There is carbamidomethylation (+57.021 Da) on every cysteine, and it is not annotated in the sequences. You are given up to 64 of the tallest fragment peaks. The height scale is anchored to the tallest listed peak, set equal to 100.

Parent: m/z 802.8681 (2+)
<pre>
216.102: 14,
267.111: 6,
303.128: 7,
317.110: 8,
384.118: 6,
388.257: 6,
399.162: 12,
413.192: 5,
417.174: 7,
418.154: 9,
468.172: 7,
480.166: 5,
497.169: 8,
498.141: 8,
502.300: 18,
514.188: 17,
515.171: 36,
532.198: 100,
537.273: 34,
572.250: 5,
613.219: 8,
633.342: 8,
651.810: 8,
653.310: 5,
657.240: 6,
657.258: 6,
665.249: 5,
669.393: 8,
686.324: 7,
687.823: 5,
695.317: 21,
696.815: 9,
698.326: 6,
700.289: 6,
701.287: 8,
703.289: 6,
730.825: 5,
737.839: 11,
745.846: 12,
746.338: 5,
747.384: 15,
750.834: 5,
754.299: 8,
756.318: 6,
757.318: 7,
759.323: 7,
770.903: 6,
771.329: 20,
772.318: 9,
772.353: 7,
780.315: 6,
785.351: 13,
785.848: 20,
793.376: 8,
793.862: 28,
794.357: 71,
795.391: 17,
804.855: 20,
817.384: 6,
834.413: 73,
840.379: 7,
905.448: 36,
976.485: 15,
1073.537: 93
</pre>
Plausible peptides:
1) NTSNDPAASNMNAVAK (prob. 0.99)
Molecular formula: C63H105N21O26S | Explained intensity: 72% | Bonds covered: 12 of 15 | Measured neutral mass: 1603.722 Da | Stretches of unproven order: A13-K16
Fragment annotation:
  216.102 b2
  303.128 b3
  317.110 SND internal
  388.257 y4
  399.162 b4-H2O
  417.174 b4
  418.154 TSND internal
  502.300 y5
  514.188 b5-H2O
  515.171 b5-NH3
  532.198 b5
  537.273 y11^2
  572.250 PAASNM internal
  633.342 y6
  651.810 y13^2
  686.324 y14-H2O^2
  695.317 y14^2
  700.289 b7
  745.846 y15^2
  747.384 y7
  754.299 b8-NH3
  771.329 b8
  793.862 parent-H2O^2
  794.357 parent-NH3^2
  817.384 y8-NH3
  834.413 y8
  905.448 y9
  976.485 y10
  1073.537 y11

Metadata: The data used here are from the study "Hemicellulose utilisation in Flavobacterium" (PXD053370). Source organism: Flavobacterium sp. F52. The peptides come from proteins digested with trypsin. Spectrometer: Orbitrap Fusion.